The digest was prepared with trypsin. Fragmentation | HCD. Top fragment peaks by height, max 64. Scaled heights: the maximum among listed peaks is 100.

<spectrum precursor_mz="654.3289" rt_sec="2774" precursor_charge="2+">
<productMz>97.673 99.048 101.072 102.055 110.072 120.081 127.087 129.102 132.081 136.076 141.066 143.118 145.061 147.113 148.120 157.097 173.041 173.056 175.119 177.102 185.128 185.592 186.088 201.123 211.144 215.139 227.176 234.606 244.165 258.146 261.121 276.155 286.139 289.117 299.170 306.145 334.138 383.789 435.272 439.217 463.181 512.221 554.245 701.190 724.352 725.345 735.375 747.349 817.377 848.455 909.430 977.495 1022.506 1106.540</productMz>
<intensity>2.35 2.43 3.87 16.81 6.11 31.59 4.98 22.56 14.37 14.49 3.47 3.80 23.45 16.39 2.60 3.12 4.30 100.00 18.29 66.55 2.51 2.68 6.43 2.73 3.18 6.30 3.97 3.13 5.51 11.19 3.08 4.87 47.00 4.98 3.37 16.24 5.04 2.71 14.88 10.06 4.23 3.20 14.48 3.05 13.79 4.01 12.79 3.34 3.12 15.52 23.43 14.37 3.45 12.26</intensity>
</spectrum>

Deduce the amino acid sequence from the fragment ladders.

Converting the precursor at m/z 654.3289 (2+) to neutral mass gives 1306.643 Da.

The y ions, taken from the C-terminus, build up from water plus a proton (19.018):
y1 147.113: +128.095 = K
y2 276.155: +129.042 = E
y3 439.217: +163.062 = Y
y4 554.245: +115.028 = D
y6 724.352: +170.107 = a gap (could be A + V, or G + L/I, in either order)
y8 909.430: +185.078 = a gap (could be A + N, or G + Q, in either order)
y9 1022.506: +113.076 = L/I
Between the last y ion and the whole peptide (MH+): 285.14 = a gap (could be E + R, or V + W, in either order)

b ladder (N-terminus first), start = proton (1.007):
b? 173.056: +172.049 = a gap (could be D + G, in either order)
b? 286.139: +113.083 = L/I

Sequence with mass gaps: <172.049>LL<185.078><170.107>DYEK. L = Leu or Ile.

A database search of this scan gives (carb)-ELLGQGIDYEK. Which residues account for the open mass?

(carb)-E weighs 172.048, for the gap of 172.049.
GQ weighs 185.080, for the gap of 185.078.
GI weighs 170.106, for the gap of 170.107.
The whole peptide comes to 1306.640 Da, against 1306.643 measured.

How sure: 99%
Matched peaks:
101.072: imm(Q)
102.055: imm(E)
129.102: y1-H2O
136.076: imm(Y)
145.061: a1
147.113: y1
173.056: b1
186.088: internal-GQ
227.176: internal-LL
258.146: a2
276.155: y2
286.139: b2
299.170: internal-LGQ
439.217: y3
554.245: y4
724.352: y6
909.430: y8
1022.506: y9